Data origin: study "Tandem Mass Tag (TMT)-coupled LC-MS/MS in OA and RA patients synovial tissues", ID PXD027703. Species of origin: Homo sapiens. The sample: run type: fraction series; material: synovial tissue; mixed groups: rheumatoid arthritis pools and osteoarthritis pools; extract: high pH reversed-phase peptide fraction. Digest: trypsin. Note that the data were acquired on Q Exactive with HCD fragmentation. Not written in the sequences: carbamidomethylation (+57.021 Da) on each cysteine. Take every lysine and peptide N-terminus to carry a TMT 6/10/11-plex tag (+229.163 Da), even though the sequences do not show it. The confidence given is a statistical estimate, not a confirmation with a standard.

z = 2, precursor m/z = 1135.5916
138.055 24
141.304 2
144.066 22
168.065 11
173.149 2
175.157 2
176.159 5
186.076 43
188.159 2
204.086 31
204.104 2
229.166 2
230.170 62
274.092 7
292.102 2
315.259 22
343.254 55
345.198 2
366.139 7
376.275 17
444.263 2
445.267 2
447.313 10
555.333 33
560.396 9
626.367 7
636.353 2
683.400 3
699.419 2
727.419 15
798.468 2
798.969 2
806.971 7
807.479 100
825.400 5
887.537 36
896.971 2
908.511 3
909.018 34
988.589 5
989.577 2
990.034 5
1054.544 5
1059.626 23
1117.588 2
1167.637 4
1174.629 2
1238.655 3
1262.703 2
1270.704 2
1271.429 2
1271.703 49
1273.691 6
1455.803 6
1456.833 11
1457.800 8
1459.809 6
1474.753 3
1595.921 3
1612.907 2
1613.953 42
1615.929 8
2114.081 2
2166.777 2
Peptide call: LPDATPTELAK with O-linked sugar of composition HexNAc1Hex1NeuAc1 (+656.228 Da) (unlocalised) (probable)
Neutral mass: 2269.169 Da
Fragment matches: 807.479 Y0++, 230.170 tag ion, 343.254 b(1), 1271.703 y(10), 186.076 ox HexNAc-H2O, 1613.953 Y0, 887.537 y(6), 909.018 Y1++, 555.333 b(3), 204.086 ox HexNAc, 138.055 ox HexNAc fragment, 1059.626 y(8), 315.259 a(1), 144.066 ox HexNAc fragment, 376.275 y(1), 727.419 b(5), 168.065 ox HexNAc-2H2O, 447.313 y(2), 560.396 y(3), 274.092 ox NeuAc-H2O, 626.367 b(4), 366.139 ox HexHexNAc, 988.589 y(7), 1167.637 b(9), 699.419 a(5), 636.353 y(10)++, 292.102 ox NeuAc